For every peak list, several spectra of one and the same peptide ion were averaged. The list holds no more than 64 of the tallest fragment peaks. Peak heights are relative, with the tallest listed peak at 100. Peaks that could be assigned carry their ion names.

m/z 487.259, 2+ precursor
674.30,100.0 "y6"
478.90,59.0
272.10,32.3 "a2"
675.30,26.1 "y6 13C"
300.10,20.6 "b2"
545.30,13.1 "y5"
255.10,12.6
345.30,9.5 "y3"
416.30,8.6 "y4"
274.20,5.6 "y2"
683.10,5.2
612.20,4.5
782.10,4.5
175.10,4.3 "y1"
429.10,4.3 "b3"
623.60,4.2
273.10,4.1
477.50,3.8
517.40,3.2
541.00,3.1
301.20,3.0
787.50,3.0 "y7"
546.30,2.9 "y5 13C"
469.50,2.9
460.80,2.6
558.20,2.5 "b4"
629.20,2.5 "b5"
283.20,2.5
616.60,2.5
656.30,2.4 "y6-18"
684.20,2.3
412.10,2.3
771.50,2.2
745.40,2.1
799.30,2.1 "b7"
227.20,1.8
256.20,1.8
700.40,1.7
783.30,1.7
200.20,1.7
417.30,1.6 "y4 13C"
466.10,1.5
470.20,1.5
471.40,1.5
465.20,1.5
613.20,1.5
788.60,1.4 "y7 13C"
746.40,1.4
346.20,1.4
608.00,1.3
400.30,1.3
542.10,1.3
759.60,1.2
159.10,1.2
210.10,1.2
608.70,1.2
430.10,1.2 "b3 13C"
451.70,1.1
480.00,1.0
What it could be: {"WIEEAAVR": "99%"}
Elemental formula: C44H68N12O13 | Monoisotopic mass: 972.5029 Da | Share of listed intensity explained: 61% | Backbone bonds with an ion: 7 of 7 | From protein: Dimethylglycine dehydrogenase, mitochondrial (Dmgdh, Q63342) | Species: Rattus norvegicus | Residues the ladder does not order: none

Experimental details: Organism(s): Rattus norvegicus. How were the ions fragmented? By CID. The fragment scans are low resolution (about ±0.5 m/z).